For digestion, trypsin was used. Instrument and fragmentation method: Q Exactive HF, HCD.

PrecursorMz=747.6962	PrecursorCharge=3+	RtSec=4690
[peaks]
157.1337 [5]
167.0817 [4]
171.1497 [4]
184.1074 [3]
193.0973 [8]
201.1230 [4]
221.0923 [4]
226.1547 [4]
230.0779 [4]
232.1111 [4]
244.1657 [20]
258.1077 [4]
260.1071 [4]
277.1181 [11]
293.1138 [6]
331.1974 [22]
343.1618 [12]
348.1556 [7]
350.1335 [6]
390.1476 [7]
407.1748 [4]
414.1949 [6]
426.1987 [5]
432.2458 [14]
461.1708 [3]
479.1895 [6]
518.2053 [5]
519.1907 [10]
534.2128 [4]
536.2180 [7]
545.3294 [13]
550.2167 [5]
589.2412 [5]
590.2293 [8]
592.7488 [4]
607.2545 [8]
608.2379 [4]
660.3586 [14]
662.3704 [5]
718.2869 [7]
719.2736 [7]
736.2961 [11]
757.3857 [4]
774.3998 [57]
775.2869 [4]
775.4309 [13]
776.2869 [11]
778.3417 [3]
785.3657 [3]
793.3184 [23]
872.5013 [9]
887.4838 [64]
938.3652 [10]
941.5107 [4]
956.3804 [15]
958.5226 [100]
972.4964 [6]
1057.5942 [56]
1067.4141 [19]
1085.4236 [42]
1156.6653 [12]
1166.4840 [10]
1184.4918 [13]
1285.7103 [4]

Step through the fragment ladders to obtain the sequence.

Precursor neutral mass is 2240.067 Da (m/z 747.6962, charge state 3+).

The y-ion series, read from the C-terminus, with a start of 19.018 (water plus a proton):
y2 244.1657: +225.1479 = a gap, perhaps K + P
y3 331.1974: +87.0317 = S
y4 432.2458: +101.0484 = T
y5 545.3294: +113.0836 = L/I
y6 660.3586: +115.0292 = D
y7 774.3998: +114.0412 = N
y8 887.4838: +113.0840 = L/I
y9 958.5226: +71.0388 = A
y10 1057.5942: +99.0716 = V
y11 1156.6653: +99.0711 = V
y12 1285.7103: +129.0450 = E
Final y -> MH+: 955.36 = an unresolved gap

The b series goes from the N-terminus, and its starting value is a proton (1.007):
b2 260.1071: +259.0998 = a gap, perhaps C(+57.02) + V, or M + Q
b3 407.1748: +147.0677 = F
b4 536.2180: +129.0432 = E
b5 607.2545: +71.0365 = A
b6 736.2961: +129.0416 = E
b7 793.3184: +57.0223 = G
b8 956.3804: +163.0620 = Y
b9 1085.4236: +129.0432 = E
b10 1184.4918: +99.0682 = V

Combined: [259.0998 Da]FEAEGYEVVALNDLTS[225.1479 Da]. These steps give only the mass of each gap. Read L as L or I.

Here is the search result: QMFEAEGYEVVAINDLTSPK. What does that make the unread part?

259.0998 Da is QM, whose residues add up to 259.099.
225.1479 Da is PK, whose residues add up to 225.148.
The peptide's calculated mass is 2240.067 Da.

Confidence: very high, 99%
Fragment assignments:
int(GY-CO)	193.0973
int(GY)	221.0923
y2-H2O	226.1547
int(ND)	230.0779
a2	232.1111
y2	244.1657
int(AEG)	258.1077
b2	260.1071
int(FE)	277.1181
int(YE)	293.1138
y3	331.1974
int(IND)	343.1618
int(FEA)	348.1556
int(EGY)	350.1335
b3-NH3	390.1476
b3	407.1748
y4	432.2458
b4-H2O	518.2053
b4-NH3	519.1907
b4	536.2180
y5	545.3294
b5-H2O	589.2412
b5-NH3	590.2293
b5	607.2545
y6	660.3586
b6-H2O	718.2869
b6-NH3	719.2736
b6	736.2961
y7	774.3998
b7-NH3	776.2869
b7	793.3184
y8	887.4838
b8-H2O	938.3652
b8	956.3804
y9	958.5226
y10	1057.5942
b9-H2O	1067.4141
b9	1085.4236
y11	1156.6653
b10-H2O	1166.4840
b10	1184.4918
y12	1285.7103